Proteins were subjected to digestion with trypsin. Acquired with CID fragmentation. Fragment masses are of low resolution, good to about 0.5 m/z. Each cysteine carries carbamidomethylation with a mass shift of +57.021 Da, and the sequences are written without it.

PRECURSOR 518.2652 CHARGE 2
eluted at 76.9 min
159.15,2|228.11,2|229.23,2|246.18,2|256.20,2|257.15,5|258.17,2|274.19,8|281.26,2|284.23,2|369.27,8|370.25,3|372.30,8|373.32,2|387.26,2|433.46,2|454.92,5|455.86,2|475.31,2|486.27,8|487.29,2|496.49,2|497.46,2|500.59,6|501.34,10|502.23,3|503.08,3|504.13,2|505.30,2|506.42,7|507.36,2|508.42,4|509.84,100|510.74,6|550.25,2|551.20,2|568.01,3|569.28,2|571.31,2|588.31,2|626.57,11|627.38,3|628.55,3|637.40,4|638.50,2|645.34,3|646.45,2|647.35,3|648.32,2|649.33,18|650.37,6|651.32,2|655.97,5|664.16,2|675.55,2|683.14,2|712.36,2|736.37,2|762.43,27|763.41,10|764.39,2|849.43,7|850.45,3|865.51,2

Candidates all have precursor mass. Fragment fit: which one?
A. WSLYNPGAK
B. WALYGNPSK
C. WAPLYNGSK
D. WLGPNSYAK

Final answer: A, WSLYNPGAK. For the b and y ions, the match counts are 9 for A, 3 for B, 4 for C and 3 for D.

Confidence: 99%
What each peak is:
* 274.19 = b2
* 369.27 = b3-H2O
* 370.25 = b3-H2O M+1
* 372.30 = y4
* 373.32 = y4 M+1
* 486.27 = y5
* 487.29 = y5 M+1
* 550.25 = b4
* 647.35 = b5-NH3
* 648.32 = b5-NH3 M+1
* 649.33 = y6
* 650.37 = y6 M+1
* 762.43 = y7
* 763.41 = y7 M+1
* 849.43 = y8
* 850.45 = y8 M+1